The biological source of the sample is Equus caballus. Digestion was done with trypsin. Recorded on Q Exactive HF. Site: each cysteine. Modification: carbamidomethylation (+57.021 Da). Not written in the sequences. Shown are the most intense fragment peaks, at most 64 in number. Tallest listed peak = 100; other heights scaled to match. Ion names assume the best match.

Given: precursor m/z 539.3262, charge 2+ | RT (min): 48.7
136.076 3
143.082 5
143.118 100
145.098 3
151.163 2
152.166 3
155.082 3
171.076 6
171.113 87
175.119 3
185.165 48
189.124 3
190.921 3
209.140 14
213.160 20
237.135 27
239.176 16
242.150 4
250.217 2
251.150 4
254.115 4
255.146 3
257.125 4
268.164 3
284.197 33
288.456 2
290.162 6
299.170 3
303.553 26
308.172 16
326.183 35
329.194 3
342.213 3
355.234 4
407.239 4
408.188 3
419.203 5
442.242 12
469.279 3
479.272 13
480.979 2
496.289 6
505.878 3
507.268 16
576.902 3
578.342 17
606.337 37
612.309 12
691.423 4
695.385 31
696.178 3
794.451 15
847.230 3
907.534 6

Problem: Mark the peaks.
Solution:
mz,ion
143.118,a(2)
171.113,b(2)
185.165,int. VL-CO
189.124,y(2)
209.140,int. HV-CO
213.160,int. VL
237.135,int. HV
251.150,int. LH
257.125,int. AQG
284.197,b(3)
299.170,int. VAQ
308.172,y(3)-H2O
326.183,y(3)
407.239,int. GLHV
496.289,y(5)
695.385,y(7)
794.451,y(8)
907.534,y(9)

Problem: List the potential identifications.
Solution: AVLVAQGLHVA, probability 99%

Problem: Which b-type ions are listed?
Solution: b2 and b3.

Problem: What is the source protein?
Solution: Secreted phosphoprotein 1 (SPP1, F7AYC1), residues 203 to 213.

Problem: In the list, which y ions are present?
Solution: y2, y3, y5, y7, y8 and y9.

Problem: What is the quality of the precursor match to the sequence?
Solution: Against the calculated m/z of 539.3244, the error is +3.4 ppm.